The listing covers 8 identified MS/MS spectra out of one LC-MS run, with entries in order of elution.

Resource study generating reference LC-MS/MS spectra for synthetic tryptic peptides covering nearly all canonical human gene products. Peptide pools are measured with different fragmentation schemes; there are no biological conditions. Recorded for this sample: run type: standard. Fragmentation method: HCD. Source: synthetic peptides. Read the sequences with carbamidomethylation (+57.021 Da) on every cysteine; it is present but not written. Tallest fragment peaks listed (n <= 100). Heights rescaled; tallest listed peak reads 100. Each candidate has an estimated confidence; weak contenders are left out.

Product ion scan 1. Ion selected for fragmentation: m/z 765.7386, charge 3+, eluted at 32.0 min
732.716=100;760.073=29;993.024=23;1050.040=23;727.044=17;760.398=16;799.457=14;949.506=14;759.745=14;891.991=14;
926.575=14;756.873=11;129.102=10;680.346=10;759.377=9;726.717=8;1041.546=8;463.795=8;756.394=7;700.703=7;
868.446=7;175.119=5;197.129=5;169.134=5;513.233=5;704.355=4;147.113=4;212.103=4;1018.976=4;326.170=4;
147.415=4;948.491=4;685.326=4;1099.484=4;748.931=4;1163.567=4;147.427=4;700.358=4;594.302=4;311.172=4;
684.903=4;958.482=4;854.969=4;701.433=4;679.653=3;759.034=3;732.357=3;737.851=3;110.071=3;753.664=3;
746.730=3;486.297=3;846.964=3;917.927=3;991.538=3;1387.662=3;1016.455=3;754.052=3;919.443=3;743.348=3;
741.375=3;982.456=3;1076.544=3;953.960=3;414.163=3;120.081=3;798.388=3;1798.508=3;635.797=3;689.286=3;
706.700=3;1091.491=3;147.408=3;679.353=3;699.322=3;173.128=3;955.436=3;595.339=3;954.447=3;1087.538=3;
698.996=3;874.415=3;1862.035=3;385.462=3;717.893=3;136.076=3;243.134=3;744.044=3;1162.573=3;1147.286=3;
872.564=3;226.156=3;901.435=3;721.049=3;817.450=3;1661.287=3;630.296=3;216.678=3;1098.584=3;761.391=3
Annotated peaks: a2 at 169.134, y1 at 175.119, b2 at 197.129, b3 at 311.172, internal PNSD at 414.163, y9 2+ at 463.795, b5 at 513.233, y13 2+ at 684.903, y7 at 701.433, y21 3+ at 732.716, y14 2+ at 748.931, p-H2O 3+ at 759.745, p-NH3 3+ at 760.073, y15 2+ at 799.457, y16-NH3 2+ at 854.969, y17 2+ at 891.991, y9 at 926.575, y18 2+ at 949.506, y19 2+ at 993.024, y20-NH3 2+ at 1041.546, y20 2+ at 1050.040, y21 2+ at 1098.584
Interpretation: VPNSDGQTQSQNLPKGIVLGSR
Assignment confidence: firm, 99%

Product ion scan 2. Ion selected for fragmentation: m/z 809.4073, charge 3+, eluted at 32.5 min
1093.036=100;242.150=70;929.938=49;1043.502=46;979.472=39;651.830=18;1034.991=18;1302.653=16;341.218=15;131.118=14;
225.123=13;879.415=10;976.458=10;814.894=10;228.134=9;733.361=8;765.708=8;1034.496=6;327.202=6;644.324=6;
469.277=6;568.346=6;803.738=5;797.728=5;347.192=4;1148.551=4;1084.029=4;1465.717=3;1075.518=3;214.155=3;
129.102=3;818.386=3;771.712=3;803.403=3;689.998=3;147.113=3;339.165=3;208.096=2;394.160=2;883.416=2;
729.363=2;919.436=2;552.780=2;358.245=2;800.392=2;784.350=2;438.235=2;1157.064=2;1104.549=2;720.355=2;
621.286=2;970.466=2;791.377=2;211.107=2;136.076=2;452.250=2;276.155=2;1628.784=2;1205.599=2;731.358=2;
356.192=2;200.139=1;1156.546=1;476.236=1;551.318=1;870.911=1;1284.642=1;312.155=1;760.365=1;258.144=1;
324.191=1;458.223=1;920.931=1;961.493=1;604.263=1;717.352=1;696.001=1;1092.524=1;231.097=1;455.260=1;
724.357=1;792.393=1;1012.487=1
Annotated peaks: y1-H2O at 129.102, imm Y at 136.076, y1 at 147.113, internal QV-CO at 200.139, a2 at 214.155, b2-NH3 at 225.123, internal QV at 228.134, internal TE at 231.097, b2 at 242.150, y2-H2O at 258.144, y2 at 276.155, b3-NH3 at 324.191, internal VQV at 327.202, b3 at 341.218, y3 at 347.192, internal QVQ at 356.192, internal TEY at 394.160, b4-NH3 at 452.250, internal QVQV at 455.260, y4-H2O at 458.223, b4 at 469.277, y4 at 476.236, b5-NH3 at 551.318, y11 2+ at 552.780, b5 at 568.346, y6 at 644.324, y13 2+ at 651.830, y19 3+ at 696.001, y14-H2O 2+ at 724.357, y7 at 731.358, y14 2+ at 733.361, y21 3+ at 771.712, p-H2O 3+ at 803.403, p-NH3 3+ at 803.738, y15 2+ at 814.894, y8 at 818.386, y16 2+ at 879.415, y9 at 919.436, y17-H2O 2+ at 920.931, y17 2+ at 929.938, b8 at 961.493, y18-H2O 2+ at 970.466, y10 at 976.458, y18 2+ at 979.472, y19-H2O 2+ at 1034.496, y19-NH3 2+ at 1034.991, y19 2+ at 1043.502, y20-H2O 2+ at 1084.029, y20 2+ at 1093.036, y11 at 1104.549, y21-NH3 2+ at 1148.551, y21 2+ at 1157.064, y12 at 1205.599, y13-H2O at 1284.642, y13 at 1302.653, y14 at 1465.717, y15 at 1628.784
Interpretation: LQVQVTEYYPTKGTSSPAEAEK
Assignment confidence: firm, 99%

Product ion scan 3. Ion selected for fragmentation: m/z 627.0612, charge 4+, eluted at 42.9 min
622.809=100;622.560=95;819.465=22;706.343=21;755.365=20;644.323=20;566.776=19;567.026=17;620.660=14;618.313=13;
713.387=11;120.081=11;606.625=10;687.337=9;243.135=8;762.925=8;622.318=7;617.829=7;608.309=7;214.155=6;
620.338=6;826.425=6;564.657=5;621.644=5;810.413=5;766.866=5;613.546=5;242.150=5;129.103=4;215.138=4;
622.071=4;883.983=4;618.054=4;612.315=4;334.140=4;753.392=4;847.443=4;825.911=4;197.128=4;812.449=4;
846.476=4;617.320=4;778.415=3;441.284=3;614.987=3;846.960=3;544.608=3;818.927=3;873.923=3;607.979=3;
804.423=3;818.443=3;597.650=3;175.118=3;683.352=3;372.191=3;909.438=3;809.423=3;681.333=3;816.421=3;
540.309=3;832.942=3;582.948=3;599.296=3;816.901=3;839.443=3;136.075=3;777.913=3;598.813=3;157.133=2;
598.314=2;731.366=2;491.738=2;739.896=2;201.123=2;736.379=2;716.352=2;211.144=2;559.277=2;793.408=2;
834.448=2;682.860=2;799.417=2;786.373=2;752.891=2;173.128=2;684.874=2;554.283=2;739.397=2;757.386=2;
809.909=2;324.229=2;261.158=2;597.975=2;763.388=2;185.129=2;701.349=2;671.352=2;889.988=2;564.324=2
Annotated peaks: imm F at 120.081, imm Y at 136.075, internal LA-CO at 157.133, internal VT-CO at 173.128, y1 at 175.118, internal LA at 185.129, internal VT at 201.123, a2 at 214.155, internal EL-CO at 215.138, b2 at 242.150, internal EL at 243.135, internal IF at 261.158, internal FGE at 334.140, b3-NH3 at 372.191, y8 2+ at 491.738, y14 3+ at 544.608, y20 4+ at 566.776, y20 4+ 13C at 567.026, y15 3+ at 582.948, y16 3+ at 606.625, p-H2O 4+ at 622.560, p-NH3 4+ at 622.809, y17 3+ at 644.323, b6-NH3 at 671.352, y5 at 683.352, y18 3+ at 687.337, y19 3+ at 706.343, y12 2+ at 716.352, b14-H2O 2+ at 753.392, y20 3+ at 755.365, y13 2+ at 766.866, y14 2+ at 816.421, y15 2+ at 873.923, y16 2+ at 909.438
Interpretation: QIFGELADVTAKYSPSDEELHR
Assignment confidence: firm, 99%

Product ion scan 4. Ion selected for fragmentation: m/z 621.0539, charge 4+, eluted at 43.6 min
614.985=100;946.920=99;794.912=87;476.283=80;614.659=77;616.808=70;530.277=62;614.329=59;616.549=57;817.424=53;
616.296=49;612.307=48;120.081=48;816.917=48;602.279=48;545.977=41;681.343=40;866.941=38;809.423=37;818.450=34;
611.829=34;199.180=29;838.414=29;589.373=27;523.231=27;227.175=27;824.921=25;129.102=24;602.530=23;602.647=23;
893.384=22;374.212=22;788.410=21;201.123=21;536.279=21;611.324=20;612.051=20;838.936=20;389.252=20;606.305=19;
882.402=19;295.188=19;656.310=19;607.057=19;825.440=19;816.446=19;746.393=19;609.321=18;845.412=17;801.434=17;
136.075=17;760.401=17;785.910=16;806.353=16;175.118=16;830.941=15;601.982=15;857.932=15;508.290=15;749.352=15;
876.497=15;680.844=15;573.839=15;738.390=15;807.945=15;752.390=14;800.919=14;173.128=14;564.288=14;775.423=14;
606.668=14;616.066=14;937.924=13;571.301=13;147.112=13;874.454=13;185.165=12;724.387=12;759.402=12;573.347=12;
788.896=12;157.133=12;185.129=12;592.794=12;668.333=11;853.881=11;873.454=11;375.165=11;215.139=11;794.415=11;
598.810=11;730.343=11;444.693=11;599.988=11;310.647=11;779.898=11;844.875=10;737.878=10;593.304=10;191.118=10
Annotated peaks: imm F at 120.081, y1 at 175.118, y5 2+ at 295.188, b5 2+ at 310.647, b6 2+ at 375.165, y3 at 389.252, y4 at 476.283, b4 at 523.231, y14 3+ at 530.277, y5 at 589.373, b5-H2O at 602.279, p-H2O 4+ at 616.549, p-NH3 4+ at 616.808, y13-NH3 2+ at 737.878, y13 2+ at 746.393, y7 at 775.423, y14-H2O 2+ at 785.910, y14 2+ at 794.912, b7 at 806.353, y15 2+ at 838.414, b15-H2O 2+ at 844.875, b15 2+ at 853.881, y16-H2O 2+ at 857.932, y16 2+ at 866.941, b16 2+ at 882.402, b8 at 893.384, b17-H2O 2+ at 937.924, b17 2+ at 946.920
Interpretation: KSCFPEGSPTLHFSMGELSTIR
Assignment confidence: firm, 99%

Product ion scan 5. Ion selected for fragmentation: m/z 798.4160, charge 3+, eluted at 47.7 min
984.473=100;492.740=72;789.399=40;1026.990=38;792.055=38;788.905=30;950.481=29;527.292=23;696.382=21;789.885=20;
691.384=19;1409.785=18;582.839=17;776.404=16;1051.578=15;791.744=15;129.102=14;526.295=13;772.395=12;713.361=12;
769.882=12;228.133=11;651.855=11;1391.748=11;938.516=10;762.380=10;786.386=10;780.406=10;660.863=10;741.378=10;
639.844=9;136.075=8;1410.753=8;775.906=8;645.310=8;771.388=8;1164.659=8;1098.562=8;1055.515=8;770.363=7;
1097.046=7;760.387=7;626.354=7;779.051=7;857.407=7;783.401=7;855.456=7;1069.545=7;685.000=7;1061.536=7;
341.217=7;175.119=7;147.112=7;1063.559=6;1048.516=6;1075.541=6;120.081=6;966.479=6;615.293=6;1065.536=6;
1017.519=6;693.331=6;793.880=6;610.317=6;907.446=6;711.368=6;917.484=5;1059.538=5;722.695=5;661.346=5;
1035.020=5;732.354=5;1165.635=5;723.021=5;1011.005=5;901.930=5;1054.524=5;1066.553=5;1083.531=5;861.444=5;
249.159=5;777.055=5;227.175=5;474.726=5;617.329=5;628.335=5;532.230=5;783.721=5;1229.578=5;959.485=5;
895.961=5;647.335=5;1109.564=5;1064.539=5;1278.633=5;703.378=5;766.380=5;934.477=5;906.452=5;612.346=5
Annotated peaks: imm Y at 136.075, y1 at 175.119, a2 at 249.159, y10 2+ at 492.740, b8 2+ at 526.295, y5 at 527.292, b9 2+ at 582.839, y13 2+ at 615.293, b10 2+ at 626.354, y6 at 628.335, b11-H2O 2+ at 660.863, b11-NH3 2+ at 661.346, b12-H2O 2+ at 696.382, y8 at 772.395, y10-H2O at 966.479, y10 at 984.473, b8 at 1051.578, y11 at 1055.515, b20 2+ at 1066.553, b9 at 1164.659, y13 at 1229.578, b12-H2O at 1391.748, b12 at 1409.785
Interpretation: YIKYLQELLSSAPDGSTPPASR
Assignment confidence: firm, 99%

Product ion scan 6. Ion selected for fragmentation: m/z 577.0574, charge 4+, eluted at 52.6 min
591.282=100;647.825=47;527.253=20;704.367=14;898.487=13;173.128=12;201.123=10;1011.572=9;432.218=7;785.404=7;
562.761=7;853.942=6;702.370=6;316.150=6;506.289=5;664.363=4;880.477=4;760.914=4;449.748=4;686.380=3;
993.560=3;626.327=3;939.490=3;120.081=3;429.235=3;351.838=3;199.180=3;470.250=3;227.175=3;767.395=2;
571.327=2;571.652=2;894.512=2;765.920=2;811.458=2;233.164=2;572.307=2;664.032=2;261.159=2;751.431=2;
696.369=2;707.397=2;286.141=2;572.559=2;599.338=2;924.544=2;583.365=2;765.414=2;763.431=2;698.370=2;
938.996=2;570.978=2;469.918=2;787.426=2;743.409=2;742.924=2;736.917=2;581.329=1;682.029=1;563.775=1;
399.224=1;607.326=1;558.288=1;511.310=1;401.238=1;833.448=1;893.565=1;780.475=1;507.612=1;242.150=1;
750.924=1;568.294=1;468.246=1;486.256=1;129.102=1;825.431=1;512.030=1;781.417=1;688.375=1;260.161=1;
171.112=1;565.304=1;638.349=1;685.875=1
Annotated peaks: internal LG at 171.112, a2 at 173.128, internal LL-CO at 199.180, b2 at 201.123, internal LL at 227.175, internal LGA at 242.150, internal DLG at 286.141, b3 at 316.150, y9 3+ at 351.838, internal LDLG at 399.224, a4 at 401.238, b4 at 429.235, y12 3+ at 432.218, b5-H2O at 468.246, y13 3+ at 469.918, y13 3+ 13C at 470.250, b5 at 486.256, y14 3+ at 507.612, y9 2+ at 527.253, p-H2O 4+ at 572.559, b6-H2O at 581.329, y11 2+ at 591.282, b6 at 599.338, y17 3+ at 607.326, y18 3+ at 626.327, b7-H2O at 638.349, y12 2+ at 647.825, y19 3+ at 664.032, y19 3+ 13C at 664.363, y20 3+ at 702.370, y13 2+ at 704.367, y14 2+ at 760.914, b8-H2O at 767.395, b8 at 785.404, y15 2+ at 825.431, y16 2+ at 853.942, b9-H2O at 880.477, b9 at 898.487, y18 2+ at 938.996, y18 2+ 13C at 939.490, b10-H2O at 993.560, b10 at 1011.572
Interpretation: SLDLGLGELLLGAPAARDCAHR
Assignment confidence: firm, 99%

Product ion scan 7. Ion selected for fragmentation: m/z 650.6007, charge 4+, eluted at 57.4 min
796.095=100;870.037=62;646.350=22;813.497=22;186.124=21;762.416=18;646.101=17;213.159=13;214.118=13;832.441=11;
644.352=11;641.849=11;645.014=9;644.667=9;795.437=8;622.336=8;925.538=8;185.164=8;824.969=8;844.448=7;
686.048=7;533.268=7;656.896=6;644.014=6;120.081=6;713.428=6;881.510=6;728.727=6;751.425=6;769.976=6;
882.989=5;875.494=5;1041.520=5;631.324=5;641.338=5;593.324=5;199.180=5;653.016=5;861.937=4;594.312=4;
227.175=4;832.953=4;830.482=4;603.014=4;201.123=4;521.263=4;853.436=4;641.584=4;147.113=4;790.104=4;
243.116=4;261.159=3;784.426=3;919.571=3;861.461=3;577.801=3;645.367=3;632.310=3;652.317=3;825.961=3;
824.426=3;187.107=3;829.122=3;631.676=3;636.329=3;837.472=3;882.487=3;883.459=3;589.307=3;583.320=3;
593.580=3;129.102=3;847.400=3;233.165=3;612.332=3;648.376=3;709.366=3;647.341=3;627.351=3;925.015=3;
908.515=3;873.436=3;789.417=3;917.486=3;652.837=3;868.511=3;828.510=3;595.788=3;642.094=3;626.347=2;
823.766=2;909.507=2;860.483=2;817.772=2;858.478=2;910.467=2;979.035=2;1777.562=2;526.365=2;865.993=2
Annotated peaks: a2 at 186.124, b2 at 214.118, p-H2O 4+ at 646.101, p-NH3 4+ at 646.350, y16 3+ at 653.016, y17 3+ at 686.048, y18 3+ at 728.727, y19 3+ at 762.416, y6 at 795.437, y20 3+ at 796.095, y21 3+ at 829.122, y7 at 882.487, y16 2+ at 979.035
Interpretation: NVTTQVSVNEIKQYLSHILEQR
Assignment confidence: good, 90%

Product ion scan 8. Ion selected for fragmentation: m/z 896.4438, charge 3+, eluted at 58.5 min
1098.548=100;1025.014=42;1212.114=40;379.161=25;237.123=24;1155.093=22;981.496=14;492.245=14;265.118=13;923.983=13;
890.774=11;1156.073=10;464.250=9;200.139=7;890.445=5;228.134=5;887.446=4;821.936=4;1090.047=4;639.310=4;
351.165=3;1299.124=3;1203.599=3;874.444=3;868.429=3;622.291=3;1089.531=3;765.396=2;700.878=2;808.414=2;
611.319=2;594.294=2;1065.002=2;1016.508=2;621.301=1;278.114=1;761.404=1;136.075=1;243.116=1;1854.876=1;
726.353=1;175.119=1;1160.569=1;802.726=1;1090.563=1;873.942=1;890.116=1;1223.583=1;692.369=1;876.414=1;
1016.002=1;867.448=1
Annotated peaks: imm Y at 136.075, y1 at 175.119, internal NI-CO at 200.139, internal NI at 228.134, a2 at 237.123, b2 at 265.118, internal YN at 278.114, a3 at 351.165, b3 at 379.161, a4 at 464.250, b4 at 492.245, a5 at 611.319, b5-H2O at 621.301, b5-NH3 at 622.291, b5 at 639.310, y11 2+ at 700.878, y12 2+ at 765.396, y20 3+ at 808.414, y13 2+ at 821.936, p-H2O 3+ at 890.445, p-NH3 3+ at 890.774, y15 2+ at 923.983, y16 2+ at 981.496, y17-H2O 2+ at 1016.002, y17-NH3 2+ at 1016.508, y17 2+ at 1025.014, y18-H2O 2+ at 1089.531, y18 2+ at 1098.548, y19 2+ at 1155.093, y20-NH3 2+ at 1203.599, y20 2+ at 1212.114
Interpretation: TYNIFSDGFLEYSGLNRQFLFR
Assignment confidence: good, 90%